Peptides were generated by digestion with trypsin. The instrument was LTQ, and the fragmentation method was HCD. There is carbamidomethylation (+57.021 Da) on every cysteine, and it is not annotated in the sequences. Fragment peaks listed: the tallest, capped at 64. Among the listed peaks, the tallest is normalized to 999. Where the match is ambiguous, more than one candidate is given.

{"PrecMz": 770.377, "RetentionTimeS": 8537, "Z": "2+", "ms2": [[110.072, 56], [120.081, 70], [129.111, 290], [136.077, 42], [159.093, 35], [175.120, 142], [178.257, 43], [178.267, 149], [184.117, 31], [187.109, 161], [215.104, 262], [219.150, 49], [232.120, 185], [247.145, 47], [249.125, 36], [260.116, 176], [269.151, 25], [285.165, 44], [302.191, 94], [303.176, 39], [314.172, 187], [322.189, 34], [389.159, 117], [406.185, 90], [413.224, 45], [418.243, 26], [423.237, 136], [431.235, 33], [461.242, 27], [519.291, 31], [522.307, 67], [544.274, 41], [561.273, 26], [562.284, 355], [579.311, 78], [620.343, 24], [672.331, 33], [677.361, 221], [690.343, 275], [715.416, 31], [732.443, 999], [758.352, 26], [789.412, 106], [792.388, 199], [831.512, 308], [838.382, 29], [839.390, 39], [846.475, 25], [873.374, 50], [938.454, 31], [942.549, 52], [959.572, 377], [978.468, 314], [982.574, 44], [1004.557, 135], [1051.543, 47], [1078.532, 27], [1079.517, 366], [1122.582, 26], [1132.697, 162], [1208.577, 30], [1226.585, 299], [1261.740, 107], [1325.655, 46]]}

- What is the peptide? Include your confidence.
  DVVFTWN[Deamidated]GTTSGVR, probability 99%

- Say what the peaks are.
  {"imm F": 120.081, "imm W": 159.093, "y1": 175.120, "a2": 187.109, "b2": 215.104, "b3": 314.172, "y4": 418.243, "b4": 461.242, "y5": 519.291, "b5-H2O": 544.274, "y6": 620.343, "y7": 677.361, "y8": 792.388, "y9": 978.468, "y10": 1079.517, "y11-H2O": 1208.577, "y11": 1226.585, "y12": 1325.655}

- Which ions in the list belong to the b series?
  b2, b3 and b4.

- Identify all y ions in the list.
  y1, y4, y5, y6, y7, y8, y9, y10, y11 and y12.